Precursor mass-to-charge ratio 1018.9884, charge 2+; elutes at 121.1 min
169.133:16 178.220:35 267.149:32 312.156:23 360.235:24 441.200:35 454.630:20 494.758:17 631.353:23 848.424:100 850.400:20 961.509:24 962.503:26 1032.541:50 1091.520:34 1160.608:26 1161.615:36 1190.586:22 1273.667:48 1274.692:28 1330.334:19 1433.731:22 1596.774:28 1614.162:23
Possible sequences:
#1 PVDEYC[Carbamidomethyl]IQALPEFDGKR (firm, 99%)
Precursor error: -2.5 ppm; Backbone bonds with an ion: 9 of 16; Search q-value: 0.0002; Source protein: Endoplasmin (HSP90B1, P14625); Position in protein: 571-587
Fragment ions: a2 = 169.13; b3 = 312.16; y3 = 360.24; b4 = 441.20; y7 = 848.42; y8 = 961.51; y9 = 1032.54; y10 = 1160.61; y10 iso1 = 1161.62; y11 = 1273.67; y12 = 1433.73; y13 = 1596.77

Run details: Biological source: Homo sapiens. Sample details: material: retinal pigment epithelium, organelle-enriched fraction; clinical group: no AMD (Minnesota Grading System stage 1). The enzyme used for digestion was trypsin. For these measurements the instrument was Orbitrap Fusion Lumos.